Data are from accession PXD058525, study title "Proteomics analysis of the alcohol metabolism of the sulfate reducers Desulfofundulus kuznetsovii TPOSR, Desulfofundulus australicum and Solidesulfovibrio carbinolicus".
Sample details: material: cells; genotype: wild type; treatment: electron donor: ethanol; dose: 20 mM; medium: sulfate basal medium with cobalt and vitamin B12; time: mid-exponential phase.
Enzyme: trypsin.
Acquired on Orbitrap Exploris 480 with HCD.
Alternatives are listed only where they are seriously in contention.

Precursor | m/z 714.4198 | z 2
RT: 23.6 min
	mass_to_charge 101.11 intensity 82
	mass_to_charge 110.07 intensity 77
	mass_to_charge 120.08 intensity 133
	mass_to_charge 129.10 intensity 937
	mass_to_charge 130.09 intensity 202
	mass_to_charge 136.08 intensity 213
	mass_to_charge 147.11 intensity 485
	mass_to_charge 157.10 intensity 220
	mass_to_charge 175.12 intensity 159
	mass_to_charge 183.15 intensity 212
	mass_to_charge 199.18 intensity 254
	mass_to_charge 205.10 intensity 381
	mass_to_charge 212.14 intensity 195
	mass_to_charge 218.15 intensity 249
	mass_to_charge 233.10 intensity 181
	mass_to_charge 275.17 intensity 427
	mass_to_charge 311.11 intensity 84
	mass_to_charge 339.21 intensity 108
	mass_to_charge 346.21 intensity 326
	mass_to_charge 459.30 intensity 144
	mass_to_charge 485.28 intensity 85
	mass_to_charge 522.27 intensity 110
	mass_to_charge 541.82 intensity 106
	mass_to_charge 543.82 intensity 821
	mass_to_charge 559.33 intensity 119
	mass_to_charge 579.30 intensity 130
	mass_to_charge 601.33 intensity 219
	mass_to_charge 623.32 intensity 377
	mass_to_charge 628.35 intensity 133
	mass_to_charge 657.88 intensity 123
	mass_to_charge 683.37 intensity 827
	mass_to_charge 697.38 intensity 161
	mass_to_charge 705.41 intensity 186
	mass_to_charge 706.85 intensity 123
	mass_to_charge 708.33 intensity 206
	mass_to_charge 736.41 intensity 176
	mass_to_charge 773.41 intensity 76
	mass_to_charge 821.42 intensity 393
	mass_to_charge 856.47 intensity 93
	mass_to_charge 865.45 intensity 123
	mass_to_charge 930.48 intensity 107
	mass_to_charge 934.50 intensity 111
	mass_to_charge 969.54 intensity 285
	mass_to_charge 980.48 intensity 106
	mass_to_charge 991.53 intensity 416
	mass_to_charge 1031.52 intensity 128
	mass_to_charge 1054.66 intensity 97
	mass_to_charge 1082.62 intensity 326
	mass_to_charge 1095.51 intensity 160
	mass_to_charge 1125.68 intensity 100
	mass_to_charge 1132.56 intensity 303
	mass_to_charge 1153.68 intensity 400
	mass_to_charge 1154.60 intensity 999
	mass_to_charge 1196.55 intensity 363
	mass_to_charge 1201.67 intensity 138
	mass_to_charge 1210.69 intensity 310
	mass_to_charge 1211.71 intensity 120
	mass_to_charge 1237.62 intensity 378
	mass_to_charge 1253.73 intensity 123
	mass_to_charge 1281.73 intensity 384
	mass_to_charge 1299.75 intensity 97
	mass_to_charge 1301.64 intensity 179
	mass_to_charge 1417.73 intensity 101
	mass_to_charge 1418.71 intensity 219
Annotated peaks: y1 +K 147.11 | y2 +A 218.15 | y3 +G 275.17 | y4 +A 346.21 | y5 +L 459.30 | y11++ 543.82 | y12 +D 1201.67 | y12++ 601.33 | y13++ +L 657.88 | b9 969.54 | b9++ 485.28 | b10 +L 1082.62 | b10++ 541.82 | b11 +A 1153.68 | b12 +G 1210.69 | b13 +A 1281.73 | y1-H2O 129.10 | y1-NH3 130.09 | a2 199.18 | a13 1253.73 | parent-H2O++ 705.41 | K immonium 101.11
Proposed sequence: LLDGARETLLAGAK (0.99)
Modifications: none
Calculated monoisotopic mass: 1426.8144 Da
Mass error: +7.5 ppm
Bond coverage: 8 of 13
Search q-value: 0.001
Protein: Adenylosuccinate synthetase (purA, A0A4P6HPE7)
Location: 125-138
Likely also present: TMTDDEITSM[+15.9949]LR, charge 2, m/z 714.83; its peaks: y1 175.12 | b2 233.10 | y4 522.27 | y5 623.32 | y6 736.41 | y7 865.45 | y8 980.48 | y10 1196.55